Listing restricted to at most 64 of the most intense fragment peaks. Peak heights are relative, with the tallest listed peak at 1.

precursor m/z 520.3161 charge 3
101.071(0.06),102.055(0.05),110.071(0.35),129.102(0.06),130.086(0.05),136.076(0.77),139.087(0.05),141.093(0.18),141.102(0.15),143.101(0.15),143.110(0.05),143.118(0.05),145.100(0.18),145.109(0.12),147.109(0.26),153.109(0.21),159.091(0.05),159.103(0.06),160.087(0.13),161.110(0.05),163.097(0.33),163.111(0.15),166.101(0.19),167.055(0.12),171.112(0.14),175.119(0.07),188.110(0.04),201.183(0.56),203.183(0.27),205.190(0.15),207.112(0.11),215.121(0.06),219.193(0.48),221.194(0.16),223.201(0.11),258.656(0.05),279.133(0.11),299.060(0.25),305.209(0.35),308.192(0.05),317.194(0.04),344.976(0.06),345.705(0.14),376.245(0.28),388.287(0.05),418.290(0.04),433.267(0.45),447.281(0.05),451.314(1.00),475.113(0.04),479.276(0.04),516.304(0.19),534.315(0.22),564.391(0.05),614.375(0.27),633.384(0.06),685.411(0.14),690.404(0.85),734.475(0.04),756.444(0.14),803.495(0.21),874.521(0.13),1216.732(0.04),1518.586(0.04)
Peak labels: [(451.314, "y1+"), (690.404, "b4+"), (136.076, "imm Y"), (433.267, "b1+"), (305.209, "cleaved tag"), (614.375, "y2+"), (534.315, "b2+"), (803.495, "b5+"), (516.304, "b2-H2O+"), (756.444, "y4+"), (685.411, "y3+"), (874.521, "b6+"), (633.384, "b3+"), (101.071, "imm Q")]
Best hit: (itraq8)-QTVGLAAYK(itraq8)
Confidence in the match: 99%
Mods: an iTRAQ 8-plex tag on the N-terminus and an iTRAQ 8-plex tag on K9
Monoisotopic mass: 1557.9340 Da
Explained intensity: 43%
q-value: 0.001
Source protein: SecA family profile domain-containing protein (PCOR1329_LOCUS61387, A0ABN9VXD9)
Position in protein: 605-613
Residues whose order the peaks leave open: none

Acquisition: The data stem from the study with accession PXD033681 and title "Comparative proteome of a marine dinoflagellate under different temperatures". The sample originates from Prorocentrum donghaiense. Conditions of this sample: material: cells; medium: K medium in filtered seawater (30 psu); itraq mix: 19, 22, 25 and 28 °C, two biological replicates each. Protein digestion was performed with trypsin. Setup: Q Exactive, HCD.